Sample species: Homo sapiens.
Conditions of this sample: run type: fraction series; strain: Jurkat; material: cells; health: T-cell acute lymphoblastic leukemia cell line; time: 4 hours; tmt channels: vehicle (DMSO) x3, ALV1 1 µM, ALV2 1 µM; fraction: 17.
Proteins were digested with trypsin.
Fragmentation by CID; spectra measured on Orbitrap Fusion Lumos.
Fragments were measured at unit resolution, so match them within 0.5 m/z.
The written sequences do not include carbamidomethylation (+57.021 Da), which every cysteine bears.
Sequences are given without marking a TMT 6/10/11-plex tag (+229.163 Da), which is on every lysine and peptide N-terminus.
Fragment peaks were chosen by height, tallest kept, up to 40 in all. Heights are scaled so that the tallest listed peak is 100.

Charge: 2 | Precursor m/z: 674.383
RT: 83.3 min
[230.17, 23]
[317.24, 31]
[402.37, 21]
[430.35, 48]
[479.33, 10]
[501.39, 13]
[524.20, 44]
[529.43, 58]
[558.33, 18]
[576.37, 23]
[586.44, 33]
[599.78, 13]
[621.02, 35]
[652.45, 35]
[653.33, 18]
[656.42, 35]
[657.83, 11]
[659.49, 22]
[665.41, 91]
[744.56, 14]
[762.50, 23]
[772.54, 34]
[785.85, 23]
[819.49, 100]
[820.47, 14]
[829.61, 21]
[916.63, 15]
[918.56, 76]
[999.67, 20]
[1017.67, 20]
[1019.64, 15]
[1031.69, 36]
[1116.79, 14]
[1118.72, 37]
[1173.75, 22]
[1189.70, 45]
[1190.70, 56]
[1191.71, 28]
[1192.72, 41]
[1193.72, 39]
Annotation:
y8: 819.49
p-H2O^2: 665.41
y9: 918.56
b3: 529.43
b2: 430.35
y10: 1031.69
b5: 772.54
b4: 586.44
b1: 317.24
y6: 576.37
y7: 762.50
b10: 1173.75
b6: 829.61
a2: 402.37
b8-H2O: 999.67
b8: 1017.67
y6-H2O: 558.33
b7: 916.63
b9: 1116.79
a5: 744.56
y8 13C: 820.47
a3: 501.39
Candidates:
1. SIVGWGSTVGR, probability 0.99
Calculated monoisotopic mass: 1346.7509 Da | Explained intensity: 58% | Bond coverage: 10 of 10 | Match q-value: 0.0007 | Measured neutral mass: 1346.751 Da | Specificity: one end was not made by the enzyme